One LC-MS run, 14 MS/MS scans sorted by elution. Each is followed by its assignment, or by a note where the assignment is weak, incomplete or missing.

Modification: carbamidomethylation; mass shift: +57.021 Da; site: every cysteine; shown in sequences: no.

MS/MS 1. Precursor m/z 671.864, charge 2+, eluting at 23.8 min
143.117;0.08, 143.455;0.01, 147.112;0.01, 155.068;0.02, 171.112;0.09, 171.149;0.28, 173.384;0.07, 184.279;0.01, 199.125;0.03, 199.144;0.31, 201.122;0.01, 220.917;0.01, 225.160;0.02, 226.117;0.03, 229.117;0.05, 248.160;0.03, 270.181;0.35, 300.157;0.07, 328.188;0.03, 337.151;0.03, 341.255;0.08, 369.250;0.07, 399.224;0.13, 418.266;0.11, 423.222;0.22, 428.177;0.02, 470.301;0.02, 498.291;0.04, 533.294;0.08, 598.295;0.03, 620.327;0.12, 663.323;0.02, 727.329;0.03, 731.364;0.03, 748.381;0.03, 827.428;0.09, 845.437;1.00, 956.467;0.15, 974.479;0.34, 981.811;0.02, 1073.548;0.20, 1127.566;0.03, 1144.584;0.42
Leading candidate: VVAVEPQSN[+0.9840]GITK [high]
Mods: deamidation on N9
Formula: C58H99N15O21
Matched intensity: 93%
Marked peaks:
143.117;0.08 VA-CO internal, 143.455;0.01 ?, 147.112;0.01 y1+, 155.068;0.02 ?, 171.112;0.09 VA internal, 171.149;0.28 a2+, 173.384;0.07 ?, 184.279;0.01 ?, 199.125;0.03 ?, 199.144;0.31 b2+, 201.122;0.01 VE-CO internal, 220.917;0.01 ?, 225.160;0.02 ?, 226.117;0.03 PQ internal, 229.117;0.05 VE internal, 248.160;0.03 y2+, 270.181;0.35 b3+, 300.157;0.07 AVE internal, 328.188;0.03 ?, 337.151;0.03 ?, 341.255;0.08 a4+, 369.250;0.07 b4+, 399.224;0.13 VAVE internal, 418.266;0.11 y4+, 423.222;0.22 y8++, 428.177;0.02 PQSN[+0.9840] internal, 470.301;0.02 a5+, 498.291;0.04 b5+, 533.294;0.08 y5+, 598.295;0.03 ?, 620.327;0.12 y6+, 663.323;0.02 ?, 727.329;0.03 ?, 731.364;0.03 y7-NH3+, 748.381;0.03 y7+, 827.428;0.09 y8-H2O+, 845.437;1.00 y8+, 956.467;0.15 y9-H2O+, 974.479;0.34 y9+, 981.811;0.02 ?, 1073.548;0.20 y10+, 1127.566;0.03 y11-NH3+, 1144.584;0.42 y11+

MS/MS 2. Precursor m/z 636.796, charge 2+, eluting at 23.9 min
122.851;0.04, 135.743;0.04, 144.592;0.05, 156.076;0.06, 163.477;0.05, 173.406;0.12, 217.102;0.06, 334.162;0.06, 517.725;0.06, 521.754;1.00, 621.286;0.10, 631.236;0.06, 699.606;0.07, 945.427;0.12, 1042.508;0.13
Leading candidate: TEPPVSNSAFSH [medium]
Marked peaks:
122.851;0.04 ?, 135.743;0.04 ?, 144.592;0.05 ?, 156.076;0.06 y1+, 163.477;0.05 ?, 173.406;0.12 ?, 217.102;0.06 ?, 334.162;0.06 ?, 517.725;0.06 ?, 521.754;1.00 y10++, 621.286;0.10 ?, 631.236;0.06 ?, 699.606;0.07 ?, 945.427;0.12 y9+, 1042.508;0.13 y10+

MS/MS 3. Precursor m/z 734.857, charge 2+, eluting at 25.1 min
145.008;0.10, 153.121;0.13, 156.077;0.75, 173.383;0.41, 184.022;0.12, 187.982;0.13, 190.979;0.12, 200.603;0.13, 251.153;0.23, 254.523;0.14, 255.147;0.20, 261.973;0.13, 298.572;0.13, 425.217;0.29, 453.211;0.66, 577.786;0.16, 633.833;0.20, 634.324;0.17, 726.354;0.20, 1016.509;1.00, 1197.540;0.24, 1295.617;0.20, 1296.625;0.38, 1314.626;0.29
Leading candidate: SDIHPEYVTATVH [fairly high]
Mods: none
Formula: C65H97N17O22
Matched intensity: 57%
Specificity: one end was not made by the enzyme
Marked peaks:
145.008;0.10 ?, 153.121;0.13 ?, 156.077;0.75 y1+, 173.383;0.41 ?, 184.022;0.12 ?, 187.982;0.13 ?, 190.979;0.12 ?, 200.603;0.13 ?, 251.153;0.23 IH internal, 254.523;0.14 ?, 255.147;0.20 y2+, 261.973;0.13 ?, 298.572;0.13 ?, 425.217;0.29 a4+, 453.211;0.66 b4+, 577.786;0.16 ?, 633.833;0.20 y11++, 634.324;0.17 ?, 726.354;0.20 precursor-NH3++, 1016.509;1.00 y9+, 1197.540;0.24 ?, 1295.617;0.20 b12-H2O+, 1296.625;0.38 ?, 1314.626;0.29 ?

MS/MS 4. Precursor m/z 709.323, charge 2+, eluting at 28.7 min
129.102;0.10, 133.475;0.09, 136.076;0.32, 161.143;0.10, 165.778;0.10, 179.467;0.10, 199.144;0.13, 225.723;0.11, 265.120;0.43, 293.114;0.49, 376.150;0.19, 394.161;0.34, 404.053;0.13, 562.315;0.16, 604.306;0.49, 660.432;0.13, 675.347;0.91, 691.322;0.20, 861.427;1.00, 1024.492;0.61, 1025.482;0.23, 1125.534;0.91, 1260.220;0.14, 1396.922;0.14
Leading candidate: YETYWATQAER [high]
Mods: none
Formula: C64H88N16O21
Matched intensity: 75%
Specificity: one end was not made by the enzyme
Marked peaks:
129.102;0.10 ?, 133.475;0.09 ?, 136.076;0.32 immonium Y, 161.143;0.10 ?, 165.778;0.10 ?, 179.467;0.10 ?, 199.144;0.13 ?, 225.723;0.11 ?, 265.120;0.43 a2+, 293.114;0.49 b2+, 376.150;0.19 b3-H2O+, 394.161;0.34 b3+, 404.053;0.13 ?, 562.315;0.16 ?, 604.306;0.49 y5+, 660.432;0.13 ?, 675.347;0.91 y6+, 691.322;0.20 ?, 861.427;1.00 y7+, 1024.492;0.61 y8+, 1025.482;0.23 ?, 1125.534;0.91 y9+, 1260.220;0.14 ?, 1396.922;0.14 ?

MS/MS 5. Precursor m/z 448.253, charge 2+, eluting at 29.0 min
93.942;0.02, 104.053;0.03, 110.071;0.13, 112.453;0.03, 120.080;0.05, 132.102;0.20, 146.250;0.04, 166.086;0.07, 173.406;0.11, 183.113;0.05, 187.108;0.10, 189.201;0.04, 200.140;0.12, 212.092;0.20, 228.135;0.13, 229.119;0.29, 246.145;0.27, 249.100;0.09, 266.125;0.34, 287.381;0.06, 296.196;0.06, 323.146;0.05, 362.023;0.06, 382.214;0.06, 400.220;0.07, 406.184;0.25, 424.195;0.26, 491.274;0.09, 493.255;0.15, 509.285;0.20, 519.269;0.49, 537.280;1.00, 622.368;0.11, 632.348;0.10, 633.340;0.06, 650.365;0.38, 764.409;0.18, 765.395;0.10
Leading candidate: HQGTIINL [high]
Mods: none
Formula: C39H66N12O12
Matched intensity: 76%
Specificity: one end was not made by the enzyme
Marked peaks:
93.942;0.02 ?, 104.053;0.03 ?, 110.071;0.13 immonium H, 112.453;0.03 ?, 120.080;0.05 ?, 132.102;0.20 y1+, 146.250;0.04 ?, 166.086;0.07 ?, 173.406;0.11 ?, 183.113;0.05 ?, 187.108;0.10 ?, 189.201;0.04 ?, 200.140;0.12 ?, 212.092;0.20 ?, 228.135;0.13 y2-H2O+, 229.119;0.29 y2-NH3+, 246.145;0.27 y2+, 249.100;0.09 b2-NH3+, 266.125;0.34 b2+, 287.381;0.06 ?, 296.196;0.06 ?, 323.146;0.05 b3+, 362.023;0.06 ?, 382.214;0.06 ?, 400.220;0.07 QGTI internal, 406.184;0.25 b4-H2O+, 424.195;0.26 b4+, 491.274;0.09 ?, 493.255;0.15 ?, 509.285;0.20 a5+, 519.269;0.49 b5-H2O+, 537.280;1.00 b5+, 622.368;0.11 a6+, 632.348;0.10 b6-H2O+, 633.340;0.06 b6-NH3+, 650.365;0.38 b6+, 764.409;0.18 b7+, 765.395;0.10 ?

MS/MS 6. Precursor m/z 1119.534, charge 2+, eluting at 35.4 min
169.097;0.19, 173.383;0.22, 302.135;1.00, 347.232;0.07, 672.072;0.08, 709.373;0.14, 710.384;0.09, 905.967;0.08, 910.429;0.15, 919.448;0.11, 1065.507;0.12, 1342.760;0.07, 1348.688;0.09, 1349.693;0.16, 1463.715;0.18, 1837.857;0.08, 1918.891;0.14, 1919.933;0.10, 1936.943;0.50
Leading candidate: KAIMDAASGGYGLIDGTDTVPAD [low]
Marked peaks:
169.097;0.19 PA internal, 173.383;0.22 ?, 302.135;1.00 y3+, 347.232;0.07 ?, 672.072;0.08 ?, 709.373;0.14 ?, 710.384;0.09 ?, 905.967;0.08 ?, 910.429;0.15 b19-H2O++, 919.448;0.11 b19++, 1065.507;0.12 b11+, 1342.760;0.07 ?, 1348.688;0.09 b14+, 1349.693;0.16 ?, 1463.715;0.18 b15+, 1837.857;0.08 b19+, 1918.891;0.14 b20-H2O+, 1919.933;0.10 b20-NH3+, 1936.943;0.50 b20+

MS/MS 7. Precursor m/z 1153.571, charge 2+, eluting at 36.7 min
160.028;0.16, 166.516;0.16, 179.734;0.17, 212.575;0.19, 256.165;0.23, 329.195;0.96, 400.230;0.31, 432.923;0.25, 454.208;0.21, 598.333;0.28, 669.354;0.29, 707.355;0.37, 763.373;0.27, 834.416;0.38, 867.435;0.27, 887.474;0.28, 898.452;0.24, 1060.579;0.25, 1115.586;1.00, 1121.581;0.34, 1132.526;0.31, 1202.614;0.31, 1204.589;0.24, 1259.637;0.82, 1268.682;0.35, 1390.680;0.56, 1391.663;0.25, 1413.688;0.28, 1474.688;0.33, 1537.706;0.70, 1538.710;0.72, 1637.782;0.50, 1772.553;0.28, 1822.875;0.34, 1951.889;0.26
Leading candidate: AIAVGADAVM[+15.9949]MGSPLAAAYEAPGR selected as M+1 [high]
Mods: oxidation on M10
Formula: C99H161N27O32S2
Matched intensity: 51%
Marked peaks:
160.028;0.16 ?, 166.516;0.16 ?, 179.734;0.17 ?, 212.575;0.19 ?, 256.165;0.23 b3+, 329.195;0.96 y3+, 400.230;0.31 y4+, 432.923;0.25 ?, 454.208;0.21 ?, 598.333;0.28 ?, 669.354;0.29 b8+, 707.355;0.37 ?, 763.373;0.27 y7+, 834.416;0.38 y8+, 867.435;0.27 ?, 887.474;0.28 ?, 898.452;0.24 ?, 1060.579;0.25 ?, 1115.586;1.00 y11+, 1121.581;0.34 ?, 1132.526;0.31 ?, 1202.614;0.31 y12+, 1204.589;0.24 ?, 1259.637;0.82 y13+, 1268.682;0.35 ?, 1390.680;0.56 y14+, 1391.663;0.25 ?, 1413.688;0.28 ?, 1474.688;0.33 ?, 1537.706;0.70 y15+, 1538.710;0.72 y15+ isotope, 1637.782;0.50 ?, 1772.553;0.28 ?, 1822.875;0.34 ?, 1951.889;0.26 ?

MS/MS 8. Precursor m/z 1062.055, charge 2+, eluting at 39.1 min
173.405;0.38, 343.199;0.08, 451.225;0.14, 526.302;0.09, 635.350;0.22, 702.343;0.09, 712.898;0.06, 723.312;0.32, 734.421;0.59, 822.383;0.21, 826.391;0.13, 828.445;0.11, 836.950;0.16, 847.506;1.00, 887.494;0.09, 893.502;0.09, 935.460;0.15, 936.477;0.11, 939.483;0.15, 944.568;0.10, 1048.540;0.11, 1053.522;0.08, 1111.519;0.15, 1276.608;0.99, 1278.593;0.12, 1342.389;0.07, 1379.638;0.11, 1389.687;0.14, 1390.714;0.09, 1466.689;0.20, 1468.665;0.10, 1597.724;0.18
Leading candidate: IEHALAVLPPAGATTTEIGDF [fairly high]
Mods: none
Formula: C96H151N23O31
Matched intensity: 54%
Specificity: one end was not made by the enzyme
Marked peaks:
173.405;0.38 ?, 343.199;0.08 ?, 451.225;0.14 b4+, 526.302;0.09 ?, 635.350;0.22 b6+, 702.343;0.09 ?, 712.898;0.06 b15-H2O++, 723.312;0.32 ?, 734.421;0.59 b7+, 822.383;0.21 ?, 826.391;0.13 ?, 828.445;0.11 ?, 836.950;0.16 b17++, 847.506;1.00 b8+, 887.494;0.09 ?, 893.502;0.09 b18++, 935.460;0.15 ?, 936.477;0.11 ?, 939.483;0.15 ?, 944.568;0.10 b9+, 1048.540;0.11 ?, 1053.522;0.08 precursor-NH3++, 1111.519;0.15 ?, 1276.608;0.99 y13+, 1278.593;0.12 ?, 1342.389;0.07 ?, 1379.638;0.11 ?, 1389.687;0.14 y14+, 1390.714;0.09 ?, 1466.689;0.20 ?, 1468.665;0.10 ?, 1597.724;0.18 ?

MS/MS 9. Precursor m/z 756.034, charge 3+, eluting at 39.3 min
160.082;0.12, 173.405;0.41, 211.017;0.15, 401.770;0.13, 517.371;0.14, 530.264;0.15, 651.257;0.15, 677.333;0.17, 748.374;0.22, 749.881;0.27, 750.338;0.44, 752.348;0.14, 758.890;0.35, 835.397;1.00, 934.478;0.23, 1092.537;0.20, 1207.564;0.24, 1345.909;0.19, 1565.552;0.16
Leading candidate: TGESFEVPIVDGTVSAQ[+0.9840]QWSK [low] or TGESFEVPIVDGTVSAQQ[+0.9840]WSK [very low]
Marked peaks for the leading candidate:
160.082;0.12 ?, 173.405;0.41 ?, 211.017;0.15 ?, 401.770;0.13 ?, 517.371;0.14 ?, 530.264;0.15 y4-H2O+, 651.257;0.15 b6+, 677.333;0.17 y5+, 748.374;0.22 y6+, 749.881;0.27 y14-H2O++, 750.338;0.44 b7+, 752.348;0.14 ?, 758.890;0.35 y14++, 835.397;1.00 y7+, 934.478;0.23 y8+, 1092.537;0.20 y10+, 1207.564;0.24 y11+, 1345.909;0.19 ?, 1565.552;0.16 ?

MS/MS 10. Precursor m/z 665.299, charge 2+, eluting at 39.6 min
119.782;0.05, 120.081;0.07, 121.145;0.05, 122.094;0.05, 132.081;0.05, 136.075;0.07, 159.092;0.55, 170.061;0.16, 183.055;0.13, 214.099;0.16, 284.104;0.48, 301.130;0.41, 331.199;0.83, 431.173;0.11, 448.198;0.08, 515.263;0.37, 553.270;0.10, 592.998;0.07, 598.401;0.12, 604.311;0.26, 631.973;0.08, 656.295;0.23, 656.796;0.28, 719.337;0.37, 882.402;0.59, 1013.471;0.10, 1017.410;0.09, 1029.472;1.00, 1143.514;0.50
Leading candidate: WNFYDAW[+15.9949]PSK [medium]
Marked peaks:
119.782;0.05 ?, 120.081;0.07 immonium F, 121.145;0.05 ?, 122.094;0.05 ?, 132.081;0.05 ?, 136.075;0.07 immonium Y, 159.092;0.55 immonium W, 170.061;0.16 ?, 183.055;0.13 ?, 214.099;0.16 ?, 284.104;0.48 b2-NH3+, 301.130;0.41 b2+, 331.199;0.83 y3+, 431.173;0.11 b3-NH3+, 448.198;0.08 b3+, 515.263;0.37 y4-H2O+, 553.270;0.10 ?, 592.998;0.07 ?, 598.401;0.12 ?, 604.311;0.26 y5+, 631.973;0.08 ?, 656.295;0.23 precursor-H2O++, 656.796;0.28 precursor-H2O++ isotope, 719.337;0.37 y6+, 882.402;0.59 y7+, 1013.471;0.10 ?, 1017.410;0.09 ?, 1029.472;1.00 y8+, 1143.514;0.50 y9+

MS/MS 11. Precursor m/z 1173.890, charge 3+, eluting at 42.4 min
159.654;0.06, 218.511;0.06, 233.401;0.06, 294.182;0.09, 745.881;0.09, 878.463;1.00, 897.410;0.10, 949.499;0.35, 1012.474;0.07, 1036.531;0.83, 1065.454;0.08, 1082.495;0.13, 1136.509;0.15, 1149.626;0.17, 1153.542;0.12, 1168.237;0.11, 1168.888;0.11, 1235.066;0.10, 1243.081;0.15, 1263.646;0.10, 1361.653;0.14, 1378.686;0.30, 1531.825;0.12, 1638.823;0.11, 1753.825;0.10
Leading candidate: YFSNANSLNAALQ[+0.9840]SGQVN[+0.9840]M[+15.9949]IDNLSAPSDATLFK [very low] or YFSNANSLNAALQSGQ[+0.9840]VN[+0.9840]M[+15.9949]IDNLSAPSDATLFK [very low] or YFSNANSLNAALQ[+0.9840]SGQ[+0.9840]VNM[+15.9949]IDNLSAPSDATLFK [very low]
Marked peaks for the leading candidate:
159.654;0.06 ?, 218.511;0.06 ?, 233.401;0.06 ?, 294.182;0.09 y2+, 745.881;0.09 ?, 878.463;1.00 y8+, 897.410;0.10 b8+, 949.499;0.35 y9+, 1012.474;0.07 ?, 1036.531;0.83 y10+, 1065.454;0.08 b10-NH3+, 1082.495;0.13 b10+, 1136.509;0.15 b11-NH3+, 1149.626;0.17 y11+, 1153.542;0.12 b11+, 1168.237;0.11 ?, 1168.888;0.11 ?, 1235.066;0.10 ?, 1243.081;0.15 ?, 1263.646;0.10 y12+, 1361.653;0.14 y13-NH3+, 1378.686;0.30 y13+, 1531.825;0.12 ?, 1638.823;0.11 y15+, 1753.825;0.10 y16+

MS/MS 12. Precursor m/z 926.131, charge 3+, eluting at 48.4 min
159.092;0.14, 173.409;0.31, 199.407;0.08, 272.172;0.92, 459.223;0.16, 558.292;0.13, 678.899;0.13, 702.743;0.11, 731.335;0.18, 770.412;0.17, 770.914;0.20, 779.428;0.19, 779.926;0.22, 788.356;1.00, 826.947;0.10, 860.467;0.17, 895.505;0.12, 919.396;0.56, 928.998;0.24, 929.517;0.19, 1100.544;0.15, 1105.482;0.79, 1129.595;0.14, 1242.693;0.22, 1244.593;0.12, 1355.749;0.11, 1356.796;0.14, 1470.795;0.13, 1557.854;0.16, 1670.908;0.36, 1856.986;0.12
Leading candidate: DIFTVGARPTALLDSLWMGTQDDPR selected as M+1 [high]
Mods: none
Formula: C122H191N33O39S
Matched intensity: 84%
Marked peaks:
159.092;0.14 immonium W, 173.409;0.31 ?, 199.407;0.08 ?, 272.172;0.92 y2+, 459.223;0.16 b4-H2O+, 558.292;0.13 b5-H2O+, 678.899;0.13 ?, 702.743;0.11 ?, 731.335;0.18 y6+, 770.412;0.17 b15-H2O++, 770.914;0.20 b15-NH3++, 779.428;0.19 b15++, 779.926;0.22 b15++ isotope, 788.356;1.00 y7+, 826.947;0.10 b16-H2O++, 860.467;0.17 b8+, 895.505;0.12 ?, 919.396;0.56 y8+, 928.998;0.24 b17++, 929.517;0.19 ?, 1100.544;0.15 y20++, 1105.482;0.79 y9+, 1129.595;0.14 b11+, 1242.693;0.22 b12+, 1244.593;0.12 ?, 1355.749;0.11 b13+, 1356.796;0.14 ?, 1470.795;0.13 b14+, 1557.854;0.16 b15+, 1670.908;0.36 b16+, 1856.986;0.12 b17+

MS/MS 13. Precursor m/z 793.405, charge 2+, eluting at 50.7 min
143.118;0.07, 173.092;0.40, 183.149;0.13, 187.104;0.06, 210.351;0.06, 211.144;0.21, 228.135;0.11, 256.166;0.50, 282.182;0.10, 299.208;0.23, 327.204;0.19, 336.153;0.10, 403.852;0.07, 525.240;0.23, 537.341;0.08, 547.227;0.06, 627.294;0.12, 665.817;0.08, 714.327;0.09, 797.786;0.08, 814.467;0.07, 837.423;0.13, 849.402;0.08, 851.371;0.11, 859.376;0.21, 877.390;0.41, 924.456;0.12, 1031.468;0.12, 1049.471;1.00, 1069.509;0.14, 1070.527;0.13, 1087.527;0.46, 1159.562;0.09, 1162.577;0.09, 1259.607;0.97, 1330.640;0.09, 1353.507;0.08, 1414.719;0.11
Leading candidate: VGVAPLPTFSGHSYPG [fairly high]
Mods: none
Formula: C74H108N18O21
Matched intensity: 64%
Specificity: one end was not made by the enzyme
Marked peaks:
143.118;0.07 ?, 173.092;0.40 y2+, 183.149;0.13 PL-CO internal, 187.104;0.06 ?, 210.351;0.06 ?, 211.144;0.21 PL internal, 228.135;0.11 GVA internal, 256.166;0.50 b3+, 282.182;0.10 APL internal, 299.208;0.23 a4+, 327.204;0.19 b4+, 336.153;0.10 y3+, 403.852;0.07 ?, 525.240;0.23 y10++, 537.341;0.08 b6+, 547.227;0.06 ?, 627.294;0.12 PTFSGH internal, 665.817;0.08 ?, 714.327;0.09 ?, 797.786;0.08 ?, 814.467;0.07 ?, 837.423;0.13 ?, 849.402;0.08 ?, 851.371;0.11 y8+, 859.376;0.21 ?, 877.390;0.41 ?, 924.456;0.12 ?, 1031.468;0.12 y10-H2O+, 1049.471;1.00 y10+, 1069.509;0.14 ?, 1070.527;0.13 ?, 1087.527;0.46 ?, 1159.562;0.09 ?, 1162.577;0.09 ?, 1259.607;0.97 y12+, 1330.640;0.09 y13+, 1353.507;0.08 ?, 1414.719;0.11 ?

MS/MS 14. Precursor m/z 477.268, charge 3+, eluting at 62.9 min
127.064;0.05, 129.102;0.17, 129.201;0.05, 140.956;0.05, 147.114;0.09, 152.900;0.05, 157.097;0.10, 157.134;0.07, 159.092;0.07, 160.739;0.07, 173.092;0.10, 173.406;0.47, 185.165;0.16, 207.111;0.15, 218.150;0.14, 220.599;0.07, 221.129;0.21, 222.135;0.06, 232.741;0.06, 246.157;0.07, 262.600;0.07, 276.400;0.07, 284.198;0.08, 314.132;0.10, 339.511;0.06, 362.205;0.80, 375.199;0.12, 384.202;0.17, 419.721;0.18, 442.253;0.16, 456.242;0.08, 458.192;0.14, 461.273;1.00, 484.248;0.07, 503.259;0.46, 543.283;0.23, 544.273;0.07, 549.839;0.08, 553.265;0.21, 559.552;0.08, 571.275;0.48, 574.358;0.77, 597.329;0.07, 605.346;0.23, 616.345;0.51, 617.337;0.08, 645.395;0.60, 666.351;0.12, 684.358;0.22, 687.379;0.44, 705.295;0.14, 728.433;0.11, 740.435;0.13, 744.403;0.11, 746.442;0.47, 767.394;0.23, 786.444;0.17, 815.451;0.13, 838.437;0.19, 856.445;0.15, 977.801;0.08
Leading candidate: SPQ[+0.9840]SGLLTALVGSAK [fairly high]
Mods: deamidation on Q3
Formula: C62H108N16O22
Matched intensity: 56%
Marked peaks:
127.064;0.05 ?, 129.102;0.17 y1-H2O+, 129.201;0.05 ?, 140.956;0.05 ?, 147.114;0.09 y1+, 152.900;0.05 ?, 157.097;0.10 a2+, 157.134;0.07 ?, 159.092;0.07 ?, 160.739;0.07 ?, 173.092;0.10 y4-NH3++, 173.406;0.47 ?, 185.165;0.16 ?, 207.111;0.15 ?, 218.150;0.14 y2+, 220.599;0.07 ?, 221.129;0.21 ?, 222.135;0.06 y5-H2O++, 232.741;0.06 ?, 246.157;0.07 ?, 262.600;0.07 ?, 276.400;0.07 ?, 284.198;0.08 GLL internal, 314.132;0.10 b3+, 339.511;0.06 ?, 362.205;0.80 y4+, 375.199;0.12 ?, 384.202;0.17 ?, 419.721;0.18 ?, 442.253;0.16 ?, 456.242;0.08 ?, 458.192;0.14 b5+, 461.273;1.00 y5+, 484.248;0.07 ?, 503.259;0.46 ?, 543.283;0.23 a6+, 544.273;0.07 ?, 549.839;0.08 ?, 553.265;0.21 b6-H2O+, 559.552;0.08 ?, 571.275;0.48 b6+, 574.358;0.77 y6+, 597.329;0.07 PQ[+0.9840]SGLL internal, 605.346;0.23 ?, 616.345;0.51 ?, 617.337;0.08 ?, 645.395;0.60 y7+, 666.351;0.12 b7-H2O+, 684.358;0.22 b7+, 687.379;0.44 ?, 705.295;0.14 ?, 728.433;0.11 y8-H2O+, 740.435;0.13 ?, 744.403;0.11 ?, 746.442;0.47 y8+, 767.394;0.23 b8-H2O+, 786.444;0.17 ?, 815.451;0.13 ?, 838.437;0.19 b9-H2O+, 856.445;0.15 b9+, 977.801;0.08 ?

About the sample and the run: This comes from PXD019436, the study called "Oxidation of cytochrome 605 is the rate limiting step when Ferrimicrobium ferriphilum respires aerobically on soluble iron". Source organism: Ferrimicrobium acidiphilum DSM 19497. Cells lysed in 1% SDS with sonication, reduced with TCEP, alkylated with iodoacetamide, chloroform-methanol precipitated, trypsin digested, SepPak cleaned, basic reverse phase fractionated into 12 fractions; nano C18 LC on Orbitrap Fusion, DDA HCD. Sample details: strain: DSM 19497; material: cells. The peptides result from digestion with trypsin. Acquisition details: instrument Orbitrap Fusion, fragmentation HCD.